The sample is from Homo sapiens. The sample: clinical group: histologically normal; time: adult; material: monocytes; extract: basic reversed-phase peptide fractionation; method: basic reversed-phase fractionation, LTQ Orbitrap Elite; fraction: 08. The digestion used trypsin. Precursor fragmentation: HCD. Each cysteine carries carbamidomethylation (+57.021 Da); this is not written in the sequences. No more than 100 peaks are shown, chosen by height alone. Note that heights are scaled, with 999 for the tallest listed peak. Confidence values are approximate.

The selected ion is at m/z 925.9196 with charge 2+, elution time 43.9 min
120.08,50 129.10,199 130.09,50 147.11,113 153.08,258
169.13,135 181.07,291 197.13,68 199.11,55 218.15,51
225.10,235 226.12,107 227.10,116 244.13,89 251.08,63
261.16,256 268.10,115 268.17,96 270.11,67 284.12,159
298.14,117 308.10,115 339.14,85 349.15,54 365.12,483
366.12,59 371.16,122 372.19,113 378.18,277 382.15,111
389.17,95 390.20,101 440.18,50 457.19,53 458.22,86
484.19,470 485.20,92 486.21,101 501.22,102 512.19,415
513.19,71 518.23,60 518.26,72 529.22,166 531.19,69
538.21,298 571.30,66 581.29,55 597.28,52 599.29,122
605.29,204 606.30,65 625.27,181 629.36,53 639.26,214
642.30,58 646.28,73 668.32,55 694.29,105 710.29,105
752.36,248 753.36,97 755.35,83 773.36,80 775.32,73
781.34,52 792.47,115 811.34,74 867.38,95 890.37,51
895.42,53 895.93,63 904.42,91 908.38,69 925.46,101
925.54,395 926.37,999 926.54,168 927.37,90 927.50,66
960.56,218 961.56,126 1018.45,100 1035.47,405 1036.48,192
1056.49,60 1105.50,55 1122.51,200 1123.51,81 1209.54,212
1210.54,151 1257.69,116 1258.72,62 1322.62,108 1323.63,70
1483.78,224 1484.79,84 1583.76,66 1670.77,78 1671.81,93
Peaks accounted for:
y(1) +K: 147.11
y(2) +N: 261.16
y(3) +E: 390.20
y(4) +Q: 518.26
y(5) +S: 605.29
y(6) +F: 752.36
y(7) +D: 867.38
y(9) +PA: 1035.47
y(10) +S: 1122.51
y(11) +S: 1209.54
y(12) +L: 1322.62
y(16): 1670.77
b(1) +(carb)-H: 181.07
b(2) +S: 268.10
b(4) +GG: 382.15
b(5) +F: 529.22
b(6) +L: 642.30
y(1)-H2O: 129.10
y(1)-NH3: 130.09
y(2)-NH3: 244.13
y(3)-H2O: 372.19
y(9)-NH3: 1018.45
y(14)-NH3++: 755.35
a(1): 153.08
a(5): 501.22
internal-PAD: 284.12
internal-SGGF: 349.15
internal-SPAD: 371.16
internal-PADFS: 518.23
internal-PADFSQ: 646.28
imm F: 120.08
y(5) isotope: 606.30
y(6) isotope: 753.36
y(9) isotope: 1036.48
y(10) isotope: 1123.51
y(11) isotope: 1210.54
y(12) isotope: 1323.63
Interpretation: (carb)-HSGGFLSSPADFSQENK (99%)
PTMs: carbamylation on the N-terminus; Molecular formula: C79H115N23O29; Theoretical neutral mass: 1849.8231 Da; Explained intensity: 37%; Bonds covered: 14 of 16; Source protein: Lysine-specific demethylase 3B (KDM3B, Q7LBC6); Location: 772-788; Observed mass: 1849.825 Da; Stretches of unproven order: P9-A10